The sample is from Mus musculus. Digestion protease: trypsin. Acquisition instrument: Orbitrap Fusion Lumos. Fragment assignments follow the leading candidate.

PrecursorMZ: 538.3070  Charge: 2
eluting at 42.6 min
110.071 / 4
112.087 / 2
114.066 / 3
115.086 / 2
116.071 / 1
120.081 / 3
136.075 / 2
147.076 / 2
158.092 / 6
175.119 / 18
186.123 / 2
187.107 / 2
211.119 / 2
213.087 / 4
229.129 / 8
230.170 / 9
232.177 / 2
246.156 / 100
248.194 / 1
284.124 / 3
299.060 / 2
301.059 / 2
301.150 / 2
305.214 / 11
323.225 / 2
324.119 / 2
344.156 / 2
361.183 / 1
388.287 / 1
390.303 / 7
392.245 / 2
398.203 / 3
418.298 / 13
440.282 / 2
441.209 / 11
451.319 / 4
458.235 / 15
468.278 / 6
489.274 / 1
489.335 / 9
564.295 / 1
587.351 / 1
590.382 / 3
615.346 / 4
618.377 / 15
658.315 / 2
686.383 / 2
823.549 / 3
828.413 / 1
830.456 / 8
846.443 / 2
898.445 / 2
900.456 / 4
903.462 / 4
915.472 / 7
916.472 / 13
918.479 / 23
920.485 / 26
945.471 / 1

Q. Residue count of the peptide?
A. It has 7 residues.

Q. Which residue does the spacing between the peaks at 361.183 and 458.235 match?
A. The match is proline (P): gap 97.052, residue mass 97.053.

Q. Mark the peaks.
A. 112.087 -> imm R-NH3; 158.092 -> y1-NH3; 175.119 -> y1; 213.087 -> internal PD; 229.129 -> y2-NH3; 246.156 -> y2; 284.124 -> internal PDA; 305.214 -> intact tag; 344.156 -> y3-NH3; 361.183 -> y3; 390.303 -> a1; 418.298 -> b1; 441.209 -> y4-NH3; 458.235 -> y4; 489.335 -> b2; 590.382 -> a3; 618.377 -> b3; 658.315 -> y6; 830.456 -> b5

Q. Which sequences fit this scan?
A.
1) (+304.21)-IAEPDAR	confident

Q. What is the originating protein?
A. Cysteine-rich motor neuron 1 protein (Crim1, Q9JLL0), residues 1009 to 1015.

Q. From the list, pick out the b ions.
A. b1, b2, b3 and b5.

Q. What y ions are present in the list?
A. y1, y2, y3, y4 and y6.

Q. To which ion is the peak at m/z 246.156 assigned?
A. Assignment for m/z 246.156: y2, i.e. the last 2 residues (AR), charge 1+.